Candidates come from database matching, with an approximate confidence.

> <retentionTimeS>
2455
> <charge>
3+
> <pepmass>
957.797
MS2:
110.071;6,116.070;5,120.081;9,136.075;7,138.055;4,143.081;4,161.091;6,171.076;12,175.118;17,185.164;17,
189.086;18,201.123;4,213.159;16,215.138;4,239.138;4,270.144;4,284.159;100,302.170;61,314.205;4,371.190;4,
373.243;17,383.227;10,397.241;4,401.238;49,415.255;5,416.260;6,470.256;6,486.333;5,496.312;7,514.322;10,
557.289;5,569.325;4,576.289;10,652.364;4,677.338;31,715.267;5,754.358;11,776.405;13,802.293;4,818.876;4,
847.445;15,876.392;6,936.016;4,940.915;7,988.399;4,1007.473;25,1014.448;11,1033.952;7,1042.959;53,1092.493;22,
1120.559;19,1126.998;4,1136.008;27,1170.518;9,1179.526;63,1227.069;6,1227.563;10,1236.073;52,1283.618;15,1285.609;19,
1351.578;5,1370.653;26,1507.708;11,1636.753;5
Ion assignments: y1 +R at 175.118; y3 +LQ at 416.260; y4 +C(+57.02) at 576.289; y5 +T at 677.338; y6 +V at 776.405; y7 +A at 847.445; y8 +C(+57.02) at 1007.473; y9 +L at 1120.559; y10 +Y at 1283.618; y11 +S at 1370.653; y12 +H at 1507.708; y12++ at 754.358; y13 +E at 1636.753; y13++ at 818.876; y14++ +D at 876.392; y15++ +E at 940.915; y16++ +F at 1014.448; y17++ +G at 1042.959; y18++ +V at 1092.493; y19++ +S at 1136.008; y20++ +S at 1179.526; y21++ +L at 1236.073; y22++ +V at 1285.609; b2 +ST at 189.086; b3 +L at 302.170; b4 +V at 401.238; b5 +L at 514.322; y17-H2O++ at 1033.952; y19-H2O++ at 1126.998; y20-H2O++ at 1170.518; y21-H2O++ at 1227.069; y21-NH3++ at 1227.563; b2-H2O at 171.076; b3-H2O at 284.159; b4-H2O at 383.227; b5-H2O at 496.312; a2 at 161.091; a4 at 373.243; int LV-CO at 185.164; int LS at 201.123; int LV at 213.159; int TL at 215.138; int TLV at 314.205; Imm-H at 110.071; Imm-F at 120.081; Imm-Y at 136.075
Leading candidate: STLVLSSVGFEDEHSYLC(+57.02)AVTC(+57.02)LQR (99%)
Modified residues: carbamidomethylation on C18 and carbamidomethylation on C22
Share of listed intensity explained: 92%
Bond coverage: 22 of 24
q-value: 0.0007
Measured neutral mass: 2870.369 Da
Residues whose order the peaks leave open: S1-T2, L23-Q24

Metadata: Proteins were proteolysed with trypsin. Spectra were acquired on Q Exactive.